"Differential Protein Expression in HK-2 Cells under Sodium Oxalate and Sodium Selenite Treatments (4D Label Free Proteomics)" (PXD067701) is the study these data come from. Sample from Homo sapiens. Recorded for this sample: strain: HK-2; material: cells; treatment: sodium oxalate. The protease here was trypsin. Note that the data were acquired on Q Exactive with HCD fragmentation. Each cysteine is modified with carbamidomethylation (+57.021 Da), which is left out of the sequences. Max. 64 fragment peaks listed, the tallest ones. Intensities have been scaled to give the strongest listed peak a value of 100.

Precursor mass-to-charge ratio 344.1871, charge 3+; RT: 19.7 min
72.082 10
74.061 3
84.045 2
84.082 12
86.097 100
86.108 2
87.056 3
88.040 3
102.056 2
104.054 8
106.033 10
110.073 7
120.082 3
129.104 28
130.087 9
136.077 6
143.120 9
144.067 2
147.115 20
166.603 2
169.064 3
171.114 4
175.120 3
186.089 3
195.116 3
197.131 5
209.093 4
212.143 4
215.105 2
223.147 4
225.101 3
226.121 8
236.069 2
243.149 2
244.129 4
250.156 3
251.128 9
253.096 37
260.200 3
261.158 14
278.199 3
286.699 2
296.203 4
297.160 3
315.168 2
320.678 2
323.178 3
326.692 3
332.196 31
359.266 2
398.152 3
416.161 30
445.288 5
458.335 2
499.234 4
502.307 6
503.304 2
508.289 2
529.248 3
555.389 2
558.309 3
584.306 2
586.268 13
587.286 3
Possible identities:
1. DHYLGLANK 99%
Chemical formula: C46H71N13O14 | Calculated monoisotopic mass: 1029.5243 Da | Mass error: +14.6 ppm | Organism: Homo sapiens | Cleavage: one end was not made by the enzyme | Order taken from the database: D1-H2
Fragment assignments: {"86.10": "Imm-L/I", "253.10": "b2", "332.20": "y3", "416.16": "b3", "129.10": "y1-H2O", "147.12": "y1", "261.16": "y2", "586.27": "b5", "84.08": "Imm-K-NH3", "130.09": "y1-NH3", "143.12": "int(LG-CO)", "110.07": "Imm-H", "502.31": "y5", "136.08": "Imm-Y", "244.13": "y2-NH3", "171.11": "int(LG)", "223.15": "y4++", "529.25": "b4", "398.15": "b3-H2O", "87.06": "Imm-N", "186.09": "int(AN)", "74.06": "y1++", "88.04": "a1", "225.10": "a2", "243.15": "y2-H2O", "315.17": "y3-NH3", "166.60": "y3++"}